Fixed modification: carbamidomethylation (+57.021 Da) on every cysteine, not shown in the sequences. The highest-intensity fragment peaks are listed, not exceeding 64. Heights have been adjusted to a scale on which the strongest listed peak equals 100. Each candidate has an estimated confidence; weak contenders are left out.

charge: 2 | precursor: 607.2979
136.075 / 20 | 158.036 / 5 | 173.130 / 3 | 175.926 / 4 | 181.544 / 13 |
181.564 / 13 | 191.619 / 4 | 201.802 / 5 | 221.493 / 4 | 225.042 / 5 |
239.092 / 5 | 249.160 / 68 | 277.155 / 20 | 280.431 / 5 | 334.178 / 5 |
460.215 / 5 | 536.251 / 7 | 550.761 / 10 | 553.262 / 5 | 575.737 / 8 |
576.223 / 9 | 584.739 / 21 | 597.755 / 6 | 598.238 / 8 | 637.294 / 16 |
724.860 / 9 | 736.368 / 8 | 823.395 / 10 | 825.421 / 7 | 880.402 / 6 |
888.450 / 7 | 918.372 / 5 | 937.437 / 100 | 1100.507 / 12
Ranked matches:
#1 IYGGSVTGATCK (confidence 0.99)
Modified residues: only the fixed ones; Formula: C51H84N14O18S; Error: +0.3 ppm; Explained intensity: 64%; Cleavages seen: 7 of 11; Protein's organism: Mus musculus; Termini: one end was not made by the enzyme
Matched peaks:
* 136.075 = immonium Y
* 249.160 = a2
* 277.155 = b2
* 334.178 = b3
* 460.215 = b5-H2O
* 536.251 = y5
* 550.761 = y11²⁺
* 637.294 = y6
* 736.368 = y7
* 823.395 = y8
* 937.437 = y10
* 1100.507 = y11

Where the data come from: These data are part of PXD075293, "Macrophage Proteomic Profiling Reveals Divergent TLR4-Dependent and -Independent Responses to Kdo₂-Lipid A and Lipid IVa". The analysed material came from Mus musculus. Recorded for this sample: strain: immortalized bone-marrow-derived macrophages (iBMDM); material: cells; genotype: AOAH knockout; treatment: Pam3CSK4 priming then transfected Kdo2-lipid A (double stimulation); time: 6 h priming then 24 h transfection. Digestion protease: trypsin. Mass spectrometer LTQ Orbitrap Elite, fragmentation HCD.